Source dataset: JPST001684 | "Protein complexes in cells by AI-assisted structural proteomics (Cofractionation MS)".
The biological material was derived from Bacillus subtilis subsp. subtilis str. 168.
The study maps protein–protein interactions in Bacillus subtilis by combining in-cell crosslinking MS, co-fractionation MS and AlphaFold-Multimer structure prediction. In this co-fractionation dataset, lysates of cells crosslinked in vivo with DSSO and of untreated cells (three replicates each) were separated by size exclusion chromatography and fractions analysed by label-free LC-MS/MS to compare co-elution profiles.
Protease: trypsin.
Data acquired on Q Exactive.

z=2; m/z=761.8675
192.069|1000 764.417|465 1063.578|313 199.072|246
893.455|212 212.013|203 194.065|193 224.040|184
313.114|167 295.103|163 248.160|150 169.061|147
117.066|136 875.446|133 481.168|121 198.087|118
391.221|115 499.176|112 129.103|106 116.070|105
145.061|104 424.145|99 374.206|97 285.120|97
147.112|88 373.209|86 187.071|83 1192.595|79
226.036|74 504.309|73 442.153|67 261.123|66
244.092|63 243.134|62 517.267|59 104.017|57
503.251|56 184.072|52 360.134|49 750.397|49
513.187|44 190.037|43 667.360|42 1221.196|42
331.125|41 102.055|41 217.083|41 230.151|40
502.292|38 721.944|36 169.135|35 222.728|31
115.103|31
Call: EGGSEGIEPYLE(+14.02)TK
Est. probability: 90%
Modified residues: methylation on E12 | Formula: C66H103N15O26 | Monoisotopic mass: 1521.7199 Da | Precursor error: +0.4 ppm | Share of listed intensity explained: 45% | From protein: Succinate-semialdehyde dehydrogenase [NADP(+)] (gabD, P94428) | Residues: 443-456 | Protein's organism: Bacillus subtilis | Order not shown by the fragments: E1-G2, G6-I7
Annotation: y1+ 147.112; y2+ 248.160; y3+ 391.221; y4+ 504.309; y5+ 667.360; y6+ 764.417; y7+ 893.455; y9+ 1063.578; y10+ 1192.595; b2+ 187.071; b3+ 244.092; b4+ 331.125; y1-H2O+ 129.103; y2-H2O+ 230.151; y3-H2O+ 373.209; y7-H2O+ 875.446; b2-H2O+ 169.061; b4-H2O+ 313.114; b5-H2O+ 442.153; b6-H2O+ 499.176; a1+ 102.055; internal PYL 374.206; internal IEPY 503.251; internal PYLE(+14.02) 517.267